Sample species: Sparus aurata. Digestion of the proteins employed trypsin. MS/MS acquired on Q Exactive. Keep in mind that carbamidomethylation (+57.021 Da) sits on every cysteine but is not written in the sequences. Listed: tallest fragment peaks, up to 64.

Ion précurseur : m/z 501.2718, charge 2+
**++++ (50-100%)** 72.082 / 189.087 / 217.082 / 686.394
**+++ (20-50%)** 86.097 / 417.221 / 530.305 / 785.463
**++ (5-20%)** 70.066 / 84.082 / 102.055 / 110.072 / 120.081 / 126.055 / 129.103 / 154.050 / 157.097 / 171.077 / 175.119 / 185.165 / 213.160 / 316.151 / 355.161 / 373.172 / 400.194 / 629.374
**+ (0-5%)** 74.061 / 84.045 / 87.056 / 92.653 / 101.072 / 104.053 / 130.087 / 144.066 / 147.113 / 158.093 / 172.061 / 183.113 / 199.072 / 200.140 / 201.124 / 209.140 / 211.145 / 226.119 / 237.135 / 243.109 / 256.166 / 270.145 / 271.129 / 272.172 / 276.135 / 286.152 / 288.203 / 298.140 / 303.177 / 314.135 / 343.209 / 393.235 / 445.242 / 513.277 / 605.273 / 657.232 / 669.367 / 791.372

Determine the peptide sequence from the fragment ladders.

Precursor m/z 501.2718, charge 2+, neutral mass 1000.529 Da.

The y ladder begins at 19.018 (water plus a proton) and is read from the C-terminus:
y1 175.119: +156.101 = R
y2 303.177: +128.058 = Q
y3 417.221: +114.044 = N
y4 530.305: +113.084 = L/I
y5 629.374: +99.069 = V
y6 686.394: +57.020 = G
y7 785.463: +99.069 = V
Beyond the last y ion, up to the whole peptide (MH+): 216.07 = a gap that could be D + T, or E + S

b ions, from the N-terminus, starting at a proton (1.007):
b2 217.082: +216.075 = a gap that could be D + T, or E + S
b3 316.151: +99.069 = V
b4 373.172: +57.021 = G

So far the sequence reads <gap 216.075>VGVLNQR, with masses in place of the unread parts. Mass does not tell L from I, so L stands for either.

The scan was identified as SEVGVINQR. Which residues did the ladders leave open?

216.075: SE, 216.075 by calculation
Its calculated mass is 1000.530 Da, and the precursor gives 1000.529.

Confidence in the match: 0.99
Marked peaks: 72.08 is immonium V; 84.05 is immonium E-H2O; 86.10 is immonium L/I; 87.06 is immonium N; 101.07 is immonium Q; 102.06 is immonium E; 129.10 is internal-VG-CO; 157.10 is internal-VG; 158.09 is y1-NH3; 175.12 is y1; 185.17 is internal-VI-CO; 189.09 is a2; 199.07 is b2-H2O; 213.16 is internal-VI; 217.08 is b2; 243.11 is internal-NQ; 256.17 is internal-VGV; 286.15 is y2-NH3; 298.14 is b3-H2O; 303.18 is y2; 316.15 is b3; 355.16 is b4-H2O; 373.17 is b4; 393.24 is y7(2+); 400.19 is y3-NH3; 417.22 is y3; 513.28 is y4-NH3; 530.31 is y4; 629.37 is y5; 669.37 is y6-NH3; 686.39 is y6; 785.46 is y7